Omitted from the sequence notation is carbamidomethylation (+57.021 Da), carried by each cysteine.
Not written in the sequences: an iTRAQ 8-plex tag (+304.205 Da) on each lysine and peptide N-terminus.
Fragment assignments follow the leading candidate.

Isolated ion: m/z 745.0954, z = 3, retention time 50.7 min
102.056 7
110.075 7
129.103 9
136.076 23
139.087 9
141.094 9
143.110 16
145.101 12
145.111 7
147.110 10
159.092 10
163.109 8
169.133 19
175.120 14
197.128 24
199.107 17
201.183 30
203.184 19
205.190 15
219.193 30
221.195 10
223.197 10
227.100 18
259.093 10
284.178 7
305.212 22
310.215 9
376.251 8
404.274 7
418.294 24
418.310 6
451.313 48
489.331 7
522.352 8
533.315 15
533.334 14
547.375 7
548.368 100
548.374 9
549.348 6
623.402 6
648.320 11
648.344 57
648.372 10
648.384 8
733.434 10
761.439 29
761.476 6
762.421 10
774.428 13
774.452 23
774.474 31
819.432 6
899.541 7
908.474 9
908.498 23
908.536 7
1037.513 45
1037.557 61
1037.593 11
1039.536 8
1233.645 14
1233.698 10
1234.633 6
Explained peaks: 548.368: y2; 1037.557: b6; 648.344: b3; 451.313: y1; 774.474: y4; 761.439: b4; 418.294: b1; 908.498: b5; 305.212: tag ion; 533.315: b2; 1233.645: b8; 733.434: a4; 102.056: immonium E
Proposed sequence: LDDIFEPVLIPEPK (fairly confident, 90%)
Monoisotopic mass: 2232.2867 Da
Precursor mass error: -10.0 ppm
Backbone bonds with an ion: 10 of 13
Protein: TOG domain-containing protein (CKAP5, A0ABI7XVF3)
Position in protein: 1518-1531
Taxon: Felis catus
Residues the ladder does not order: P7-V8, P11-E12

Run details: The sample was sourced from Felis catus. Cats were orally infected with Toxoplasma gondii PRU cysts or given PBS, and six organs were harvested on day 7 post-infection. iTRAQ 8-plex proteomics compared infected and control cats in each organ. Sample conditions: time: 7 days post-infection. Cleaved with trypsin. Spectrometer: TripleTOF 5600.